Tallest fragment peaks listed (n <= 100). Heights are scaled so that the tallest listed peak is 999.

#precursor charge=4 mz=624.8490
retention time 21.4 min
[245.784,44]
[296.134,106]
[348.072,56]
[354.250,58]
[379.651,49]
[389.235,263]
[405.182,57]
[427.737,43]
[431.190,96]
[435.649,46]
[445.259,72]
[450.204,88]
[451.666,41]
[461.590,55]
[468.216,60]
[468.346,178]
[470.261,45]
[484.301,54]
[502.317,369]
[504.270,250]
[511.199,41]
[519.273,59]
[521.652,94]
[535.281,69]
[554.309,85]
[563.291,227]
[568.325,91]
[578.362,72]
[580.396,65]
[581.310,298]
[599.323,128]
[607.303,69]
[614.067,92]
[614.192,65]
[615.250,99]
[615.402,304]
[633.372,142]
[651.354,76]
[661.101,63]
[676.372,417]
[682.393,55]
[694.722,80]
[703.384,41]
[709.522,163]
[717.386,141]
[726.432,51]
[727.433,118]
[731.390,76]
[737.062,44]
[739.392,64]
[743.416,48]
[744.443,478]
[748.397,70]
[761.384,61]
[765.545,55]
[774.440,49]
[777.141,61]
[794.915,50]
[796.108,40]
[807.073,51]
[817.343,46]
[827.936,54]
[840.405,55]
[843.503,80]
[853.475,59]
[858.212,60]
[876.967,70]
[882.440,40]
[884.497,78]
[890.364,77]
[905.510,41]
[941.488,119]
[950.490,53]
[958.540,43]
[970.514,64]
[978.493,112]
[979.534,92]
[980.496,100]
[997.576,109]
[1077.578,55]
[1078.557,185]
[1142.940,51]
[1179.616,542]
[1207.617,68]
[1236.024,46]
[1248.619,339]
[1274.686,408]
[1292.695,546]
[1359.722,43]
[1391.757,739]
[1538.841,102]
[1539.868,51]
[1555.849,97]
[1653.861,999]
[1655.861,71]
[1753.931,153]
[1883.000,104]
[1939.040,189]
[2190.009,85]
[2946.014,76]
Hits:
- TGHPGIIPPHATLVFDVELLKLE: confident, 99%
Modified residues: none
Formula: C117H186N28O32
Monoisotopic mass: 2495.3788 Da
Precursor error: -4.8 ppm
Intensity explained: 56%
From protein: Peptidyl-prolyl cis-trans isomerase FKBP1A (Fkbp1a, Q62658)
Observed mass: 2495.367 Da
Assignments: 1653.861 [b16], 1391.757 [b14], 1292.695 [b13], 1179.616 [b12], 744.443 [y6], 676.372 [b7], 1274.686 [b13-H2O], 502.317 [y4], 615.402 [y5], 581.310 [b12-H2O++], 389.235 [y3], 504.270 [b10++], 563.291 [b6], 1078.557 [b11], 468.346 [int LLKL], 941.488 [b18++], 296.134 [b3], 1538.841 [b15], 450.204 [b5], 843.503 [y7], 876.967 [b17++], 853.475 [y15-H2O++], 484.301 [y4-H2O], 1539.868 [b15 isotope], 726.432 [y6-H2O], 958.540 [y8], 703.384 [b20+++]

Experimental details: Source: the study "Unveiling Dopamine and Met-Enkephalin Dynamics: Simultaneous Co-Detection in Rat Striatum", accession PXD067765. The sample derives from Rattus norvegicus. Released neuropeptides captured on C18 microbeads placed on striatal slices, eluted and analysed by nanoLC-nanoESI-TIMS-MS/MS on a Bruker timsTOF Pro 2. The sample: material: striatal slice releasate; extract: C18 microbead capture. Protease treatment was omitted before the peptides were measured. Mass spectrometer: timsTOF Pro 2.